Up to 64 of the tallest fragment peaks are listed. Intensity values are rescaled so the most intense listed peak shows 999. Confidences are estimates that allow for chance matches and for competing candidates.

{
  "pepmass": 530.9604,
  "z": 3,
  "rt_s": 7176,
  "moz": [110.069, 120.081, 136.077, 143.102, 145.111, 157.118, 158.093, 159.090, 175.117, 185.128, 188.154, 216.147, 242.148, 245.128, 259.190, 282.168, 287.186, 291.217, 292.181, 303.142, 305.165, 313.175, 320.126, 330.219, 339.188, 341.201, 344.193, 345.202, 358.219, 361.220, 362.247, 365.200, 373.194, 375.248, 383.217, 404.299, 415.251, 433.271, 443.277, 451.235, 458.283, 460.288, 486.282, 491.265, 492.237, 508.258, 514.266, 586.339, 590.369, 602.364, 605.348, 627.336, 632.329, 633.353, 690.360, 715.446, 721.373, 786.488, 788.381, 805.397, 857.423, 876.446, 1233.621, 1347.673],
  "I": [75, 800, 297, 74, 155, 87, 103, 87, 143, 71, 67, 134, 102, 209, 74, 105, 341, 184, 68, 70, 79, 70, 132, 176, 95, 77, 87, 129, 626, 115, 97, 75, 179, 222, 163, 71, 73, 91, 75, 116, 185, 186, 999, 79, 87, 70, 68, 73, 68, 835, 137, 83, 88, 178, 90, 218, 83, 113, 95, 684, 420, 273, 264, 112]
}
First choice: [iTRAQ4plex]-AAAQFGDAIAAVVSR
Est. probability: 99%
Molecular formula: C67[13C]3H115N20[15N]O21
Precursor mass error: -3.4 ppm
Intensity explained: 63%
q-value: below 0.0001
Source protein: Alpha/beta hydrolase (DN052_15380, A0A2W1KBI6)
Position in protein: 120-134
Organism: Acidithiobacillus ferrooxidans
Observed mass: 1589.859 Da
Fragment assignments:
486.282  b4
602.364  y6
120.081  Imm-F
805.397  b7
358.219  b3
287.186  b2
876.446  b8
715.446  y7
245.128  y2-NH3
460.288  y4
458.283  a4
633.353  b5
330.219  a3
145.111  cleaved tag
175.117  y1
216.147  b1
320.126  int(FGD)
361.220  y3
786.488  y8
158.093  y1-NH3
242.148  int(AAV)
788.381  b7-NH3
690.360  b6
344.193  y3-NH3
259.190  a2
185.128  int(AI)
188.154  a1

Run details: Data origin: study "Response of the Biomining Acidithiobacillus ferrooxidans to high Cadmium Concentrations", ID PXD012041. Sample origin: Acidithiobacillus ferrooxidans ATCC 53993. Recorded for this sample: strain: ATCC 53993; material: cells; itraq mix: control (114), adapted to 100 mM CdSO4 (115), 60 min shock in 75 mM CdSO4 (116). Proteolysis: trypsin. The instrument in this experiment was TripleTOF 5600.